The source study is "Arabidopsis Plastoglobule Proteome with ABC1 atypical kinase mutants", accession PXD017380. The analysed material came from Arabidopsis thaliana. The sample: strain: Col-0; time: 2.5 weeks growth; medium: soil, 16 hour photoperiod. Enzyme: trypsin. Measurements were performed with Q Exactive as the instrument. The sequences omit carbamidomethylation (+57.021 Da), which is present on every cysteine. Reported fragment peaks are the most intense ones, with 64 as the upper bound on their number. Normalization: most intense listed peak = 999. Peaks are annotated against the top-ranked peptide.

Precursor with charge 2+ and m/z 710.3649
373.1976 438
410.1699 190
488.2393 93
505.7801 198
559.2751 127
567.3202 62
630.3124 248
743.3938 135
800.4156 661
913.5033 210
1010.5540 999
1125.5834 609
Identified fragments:
y4	488.2393
y5 +A	559.2751
y6 +A	630.3124
y7 +L	743.3938
y8 +G	800.4156
y9 +L	913.5033
y10 +P	1010.5540
y10++	505.7801
y11 +D	1125.5834
b3 +FFD	410.1699
Interpretation: FFDPLGLAADPEK (prob. 0.99)
Mass error: +5.0 ppm | Explained intensity: 87% | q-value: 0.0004 | Precursor neutral mass: 1418.715 Da | Stretches of unproven order: D10-K13